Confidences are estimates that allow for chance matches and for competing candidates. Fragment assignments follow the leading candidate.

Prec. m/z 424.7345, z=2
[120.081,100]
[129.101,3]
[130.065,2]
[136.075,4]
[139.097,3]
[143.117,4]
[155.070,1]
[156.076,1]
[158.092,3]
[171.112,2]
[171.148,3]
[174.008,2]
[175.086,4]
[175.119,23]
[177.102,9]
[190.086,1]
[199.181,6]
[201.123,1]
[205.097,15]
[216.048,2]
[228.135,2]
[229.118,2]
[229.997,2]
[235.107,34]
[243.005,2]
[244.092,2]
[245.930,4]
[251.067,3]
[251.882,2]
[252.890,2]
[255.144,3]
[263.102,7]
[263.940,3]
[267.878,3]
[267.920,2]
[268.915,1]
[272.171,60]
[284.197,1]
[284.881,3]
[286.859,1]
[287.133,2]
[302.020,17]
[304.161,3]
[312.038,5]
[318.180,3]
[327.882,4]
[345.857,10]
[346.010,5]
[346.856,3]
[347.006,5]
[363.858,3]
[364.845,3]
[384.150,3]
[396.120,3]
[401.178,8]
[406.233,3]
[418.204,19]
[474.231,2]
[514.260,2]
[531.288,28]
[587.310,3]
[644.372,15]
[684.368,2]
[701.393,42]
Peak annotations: Imm-F (120.081), internal GL-CO (143.117), y1-NH3 (158.092), internal GL (171.112), y1 (175.119), a2 (177.102), b2 (205.097), internal IN (228.135), internal NE (244.092), internal GLI (284.197), y2-NH3 (287.133), y2 (304.161), b3 (318.180), y3-NH3 (401.178), y3 (418.204), y4-NH3 (514.260), y4 (531.288), y5 (644.372), y6-NH3 (684.368), y6 (701.393)
Proposed peptide: FGLINER
Match confidence: 99%
Modified residues: none
Chemical formula: C38H61N11O11
Calculated mass: 847.4552 Da
Mass error: -0.9 ppm
Matched intensity: 54%
Precursor neutral mass: 847.454 Da
Order not fixed by the main ion series: none

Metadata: The enzyme used for digestion was trypsin.